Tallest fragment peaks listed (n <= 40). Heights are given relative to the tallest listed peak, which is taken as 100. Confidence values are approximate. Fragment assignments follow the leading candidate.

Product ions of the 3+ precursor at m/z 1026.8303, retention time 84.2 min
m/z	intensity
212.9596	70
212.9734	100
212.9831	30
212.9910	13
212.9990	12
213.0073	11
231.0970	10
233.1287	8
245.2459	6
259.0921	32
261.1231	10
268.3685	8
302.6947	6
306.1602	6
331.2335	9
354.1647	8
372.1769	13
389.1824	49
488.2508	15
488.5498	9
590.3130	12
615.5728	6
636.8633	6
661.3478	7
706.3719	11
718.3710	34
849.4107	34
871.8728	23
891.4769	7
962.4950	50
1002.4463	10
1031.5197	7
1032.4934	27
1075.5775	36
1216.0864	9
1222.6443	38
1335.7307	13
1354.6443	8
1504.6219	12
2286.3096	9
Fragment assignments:
- y3, 331.2335
- y6, 590.3130
- y7, 661.3478
- y8, 718.3710
- y9, 849.4107
- y10, 962.4950
- y11, 1075.5775
- y12, 1222.6443
- y13, 1335.7307
- y23²⁺, 1216.0864
- b2, 259.0921
- b3, 372.1769
- b13, 1504.6219
- b15²⁺, 871.8728
- b3-H2O, 354.1647
- a2, 231.0970
Proposed sequence: EELFQGDAFHQSDTHIFIIMGASGDLAK isolated at M+1 (prob. 90%)
Modifications: none
Intensity explained: 43%
Bonds covered: 13 of 27
Protein match: Glucose-6-phosphate 1-dehydrogenase (G6PD, P11413)
Position in protein: 18-45
Neutral mass: 3077.469 Da (M+1 peak)

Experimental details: Material from Homo sapiens was analysed. Sample conditions: strain: primary adipose-derived stem cells; medium: StemPro E8 serum- and albumin-free medium; time: 24 h preconditioning; method: nanoUPLC C18 reversed phase, Q Exactive Plus, positive mode, label-free. Proteins were cut into peptides with trypsin. Ion dissociation was performed by HCD.